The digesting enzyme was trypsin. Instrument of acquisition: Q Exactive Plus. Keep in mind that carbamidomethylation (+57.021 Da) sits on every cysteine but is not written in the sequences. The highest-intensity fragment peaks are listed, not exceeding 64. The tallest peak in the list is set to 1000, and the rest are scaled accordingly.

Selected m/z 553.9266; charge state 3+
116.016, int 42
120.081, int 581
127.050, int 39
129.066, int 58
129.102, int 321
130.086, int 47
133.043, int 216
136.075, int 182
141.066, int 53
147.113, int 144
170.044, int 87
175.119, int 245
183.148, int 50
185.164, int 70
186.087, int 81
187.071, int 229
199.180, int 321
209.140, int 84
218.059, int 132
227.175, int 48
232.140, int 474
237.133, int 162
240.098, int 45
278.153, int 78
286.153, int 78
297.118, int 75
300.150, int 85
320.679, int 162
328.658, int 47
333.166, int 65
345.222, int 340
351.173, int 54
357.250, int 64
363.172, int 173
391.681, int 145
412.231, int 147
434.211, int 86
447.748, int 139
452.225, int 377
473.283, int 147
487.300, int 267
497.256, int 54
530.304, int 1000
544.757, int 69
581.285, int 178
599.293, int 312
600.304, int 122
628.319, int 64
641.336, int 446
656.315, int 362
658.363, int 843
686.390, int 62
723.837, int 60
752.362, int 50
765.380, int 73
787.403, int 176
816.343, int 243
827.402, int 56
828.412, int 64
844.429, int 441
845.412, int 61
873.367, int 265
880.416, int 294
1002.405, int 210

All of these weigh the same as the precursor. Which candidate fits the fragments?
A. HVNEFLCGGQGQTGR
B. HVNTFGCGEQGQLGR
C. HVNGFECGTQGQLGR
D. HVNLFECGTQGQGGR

Option B. Compare the matched b and y ions: 4 for A, 18 for B, 9 for C and 4 for D.

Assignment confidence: very strong, 99%
Identified fragments:
120.081  immonium F
133.043  immonium C(cam)
175.119  y(1)+
186.087  QG internal
187.071  GE internal
209.140  a(2)+
218.059  GC internal
232.140  y(2)+
237.133  b(2)+
300.150  b(5)++
328.658  b(6)++
333.166  b(3)-H2O+
345.222  y(3)+
351.173  b(3)+
434.211  b(4)-H2O+
452.225  b(4)+
473.283  y(4)+
530.304  y(5)+
581.285  b(5)-H2O+
599.293  b(5)+
628.319  a(6)+
641.336  y(6)-NH3+
656.315  b(6)+
658.363  y(6)+
787.403  y(7)+
816.343  b(7)+
827.402  y(8)-NH3+
844.429  y(8)+
873.367  b(8)+
1002.405  b(9)+